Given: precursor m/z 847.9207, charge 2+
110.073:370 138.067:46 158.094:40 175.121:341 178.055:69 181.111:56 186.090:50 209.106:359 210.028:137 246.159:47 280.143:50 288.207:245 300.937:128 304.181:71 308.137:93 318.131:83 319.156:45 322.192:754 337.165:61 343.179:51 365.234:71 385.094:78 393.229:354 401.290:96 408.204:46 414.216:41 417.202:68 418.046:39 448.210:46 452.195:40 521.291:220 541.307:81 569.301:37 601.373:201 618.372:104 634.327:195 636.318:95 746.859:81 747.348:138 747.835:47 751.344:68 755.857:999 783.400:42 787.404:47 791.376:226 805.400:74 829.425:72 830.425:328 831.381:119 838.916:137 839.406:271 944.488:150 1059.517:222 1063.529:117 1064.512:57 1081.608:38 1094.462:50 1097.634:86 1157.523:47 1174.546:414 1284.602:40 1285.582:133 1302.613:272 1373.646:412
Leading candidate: IAHAQN(+0.98)DNNDAELLR
Conf.: almost certain, 99%
Runners-up: n/a
PTMs: deamidation on N6
Elemental formula: C69H111N23O27
Theoretical neutral mass: 1693.8020 Da
Precursor error: +14.7 ppm
Explained intensity: 74%
Bonds covered: 11 of 14
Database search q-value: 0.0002
Stretches of unproven order: N8-D10, A11-E12
Explained peaks: 175.121 -> y1; 288.207 -> y2; 401.290 -> y3; 601.373 -> y5; 944.488 -> y8; 1059.517 -> y9; 1174.546 -> y10; 1302.613 -> y11; 1373.646 -> y12; 755.857 -> y13++; 791.376 -> y14++; 322.192 -> b3; 393.229 -> b4; 521.291 -> b5; 636.318 -> b6; 751.344 -> b7; 1094.462 -> b10; 158.094 -> y1-NH3; 1157.523 -> y10-NH3; 1284.602 -> y11-H2O; 1285.582 -> y11-NH3; 746.859 -> y13-H2O++; 747.348 -> y13-NH3++; 304.181 -> b3-H2O; 365.234 -> a4; 838.916 -> precursor-H2O++; 839.406 -> precursor-NH3++; 181.111 -> int AH-CO; 209.106 -> int AH; 280.143 -> int AHA; 337.165 -> int HAQ; 408.204 -> int AHAQ; 452.195 -> int HAQN(+0.98); 110.073 -> imm. H

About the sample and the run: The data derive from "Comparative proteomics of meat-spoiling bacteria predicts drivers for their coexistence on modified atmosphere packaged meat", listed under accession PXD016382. Proteins were proteolysed with trypsin. How were the spectra acquired? On Q Exactive HF-X, using HCD.